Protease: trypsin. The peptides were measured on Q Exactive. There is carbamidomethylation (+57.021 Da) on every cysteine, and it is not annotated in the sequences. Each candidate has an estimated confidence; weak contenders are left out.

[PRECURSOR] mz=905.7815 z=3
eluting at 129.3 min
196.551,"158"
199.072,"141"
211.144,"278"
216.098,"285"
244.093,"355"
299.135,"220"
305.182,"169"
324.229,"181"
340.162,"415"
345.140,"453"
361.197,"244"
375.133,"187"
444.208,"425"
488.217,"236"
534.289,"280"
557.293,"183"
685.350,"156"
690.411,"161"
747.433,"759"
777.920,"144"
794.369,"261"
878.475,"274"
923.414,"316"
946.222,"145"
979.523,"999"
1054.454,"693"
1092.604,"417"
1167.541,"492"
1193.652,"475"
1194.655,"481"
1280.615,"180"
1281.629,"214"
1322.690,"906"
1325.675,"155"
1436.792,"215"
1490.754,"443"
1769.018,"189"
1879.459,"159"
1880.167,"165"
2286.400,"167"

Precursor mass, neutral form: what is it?
2714.323 Da, which is the difference m/z − 1.00728 multiplied by 3.

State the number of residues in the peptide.
Length: 25 residues.

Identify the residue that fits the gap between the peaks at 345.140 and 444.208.
The match is valine (V): gap 99.068, residue mass 99.068.

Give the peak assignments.
b2-NH3 199.072
b2 216.098
internal SNP 299.135
y3 305.182
internal PLL 324.229
internal PNQ 340.162
b3 345.140
b4 444.208
y6 534.289
b5 557.293
b6 685.350
y8 794.369
y9 923.414
y10 1054.454
y11 1167.541
y12 1280.615
y12 13C 1281.629
y14 1490.754

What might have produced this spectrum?
- TNEVIQSNPNQPLLIMEMETGASAK (confidence 99%)
Probable co-eluting peptide: GGEMIETLTMGSTTLIR (2+, m/z 905.46): b3 244.093, b4 375.133, b5 488.217, y6 690.411, y7 747.433, y8 878.475, y9 979.523, y10 1092.604, y11 1193.652, y12 1322.690